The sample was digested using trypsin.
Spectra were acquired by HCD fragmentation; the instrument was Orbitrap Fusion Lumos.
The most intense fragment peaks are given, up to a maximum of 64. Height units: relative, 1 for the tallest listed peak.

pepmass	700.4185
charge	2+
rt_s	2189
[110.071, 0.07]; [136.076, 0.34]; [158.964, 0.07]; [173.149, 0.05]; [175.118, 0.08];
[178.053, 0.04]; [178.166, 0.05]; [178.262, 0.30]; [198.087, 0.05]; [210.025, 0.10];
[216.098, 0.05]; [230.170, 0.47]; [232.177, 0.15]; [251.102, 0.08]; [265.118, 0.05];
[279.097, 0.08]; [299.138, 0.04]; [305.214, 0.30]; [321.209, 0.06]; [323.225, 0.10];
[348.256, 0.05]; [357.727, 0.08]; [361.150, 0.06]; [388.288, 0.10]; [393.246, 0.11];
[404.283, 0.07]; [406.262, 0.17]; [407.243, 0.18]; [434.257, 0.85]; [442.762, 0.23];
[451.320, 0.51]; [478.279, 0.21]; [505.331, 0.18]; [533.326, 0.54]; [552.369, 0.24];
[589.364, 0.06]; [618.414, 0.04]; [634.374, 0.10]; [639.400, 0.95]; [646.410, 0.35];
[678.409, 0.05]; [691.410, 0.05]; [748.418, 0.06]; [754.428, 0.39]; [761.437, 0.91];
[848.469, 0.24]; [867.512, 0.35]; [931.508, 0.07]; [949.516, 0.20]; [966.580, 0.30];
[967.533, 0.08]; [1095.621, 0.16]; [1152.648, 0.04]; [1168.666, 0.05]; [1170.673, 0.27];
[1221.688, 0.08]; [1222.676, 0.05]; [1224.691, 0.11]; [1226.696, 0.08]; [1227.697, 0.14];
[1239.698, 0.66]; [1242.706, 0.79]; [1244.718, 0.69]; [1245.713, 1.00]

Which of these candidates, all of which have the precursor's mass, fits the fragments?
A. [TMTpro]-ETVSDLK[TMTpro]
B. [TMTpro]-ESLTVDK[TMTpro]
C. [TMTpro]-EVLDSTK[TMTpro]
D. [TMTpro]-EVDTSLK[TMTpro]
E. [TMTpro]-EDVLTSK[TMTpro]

Answer C: [TMTpro]-EVLDSTK[TMTpro].

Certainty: near certain, 99%
Assigned peaks:
| m/z | ion |
|---|---|
| 305.21 | tag ion |
| 406.26 | a1 |
| 434.26 | b1 |
| 451.32 | y1 |
| 505.33 | a2 |
| 533.33 | b2 |
| 552.37 | y2 |
| 618.41 | a3 |
| 639.40 | y3 |
| 646.41 | b3 |
| 691.41 | precursor-H2O²⁺ |
| 754.43 | y4 |
| 761.44 | b4 |
| 848.47 | b5 |
| 867.51 | y5 |
| 931.51 | b6-H2O |
| 949.52 | b6 |
| 966.58 | y6 |